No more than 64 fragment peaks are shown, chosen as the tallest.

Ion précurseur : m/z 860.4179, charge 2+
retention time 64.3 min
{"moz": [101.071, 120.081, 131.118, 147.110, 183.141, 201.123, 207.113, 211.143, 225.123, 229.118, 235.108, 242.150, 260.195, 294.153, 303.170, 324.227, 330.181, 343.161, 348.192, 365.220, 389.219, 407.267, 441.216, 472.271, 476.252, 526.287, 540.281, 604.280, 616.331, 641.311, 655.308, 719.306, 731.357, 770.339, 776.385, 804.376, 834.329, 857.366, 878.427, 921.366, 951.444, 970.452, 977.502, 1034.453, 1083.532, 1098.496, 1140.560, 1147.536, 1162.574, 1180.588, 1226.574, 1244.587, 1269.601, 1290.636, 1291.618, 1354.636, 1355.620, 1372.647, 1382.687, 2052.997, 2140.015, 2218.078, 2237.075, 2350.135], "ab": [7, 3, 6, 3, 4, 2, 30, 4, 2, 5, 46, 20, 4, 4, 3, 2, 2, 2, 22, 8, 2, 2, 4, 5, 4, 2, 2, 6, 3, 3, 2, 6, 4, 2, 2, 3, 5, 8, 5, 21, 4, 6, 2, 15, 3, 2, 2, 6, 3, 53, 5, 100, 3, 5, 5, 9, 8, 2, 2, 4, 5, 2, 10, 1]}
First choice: SFLQPLLSDDYFM(+15.99)K (confidence 99%)
Modified residues: oxidation on M13; Molecular formula: C80H118N16O24S; Calculated monoisotopic mass: 1718.8226 Da; Mass error: -0.8 ppm; Observed mass: 1718.821 Da
Annotation:
mz,ion
147.110,y1
441.216,y3
604.280,y4
719.306,y5
834.329,y6
921.366,y7
1034.453,y8
1147.536,y9
1244.587,y10
1372.647,y11
235.108,b2
348.192,b3
476.252,b4
540.281,y4-CH4SO
655.308,y5-CH4SO
770.339,y6-CH4SO
857.366,y7-CH4SO
970.452,y8-CH4SO
1083.532,y9-CH4SO
1180.588,y10-CH4SO
1226.574,y10-H2O
1354.636,y11-H2O
1355.620,y11-NH3
330.181,b3-H2O
207.113,a2
201.123,internal LS
211.143,internal PL
242.150,internal LQ
324.227,internal PLL
389.219,internal FLQ
526.287,internal PLLSD
641.311,internal PLLSDD
101.071,imm Q
120.081,imm F

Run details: Digest: trypsin.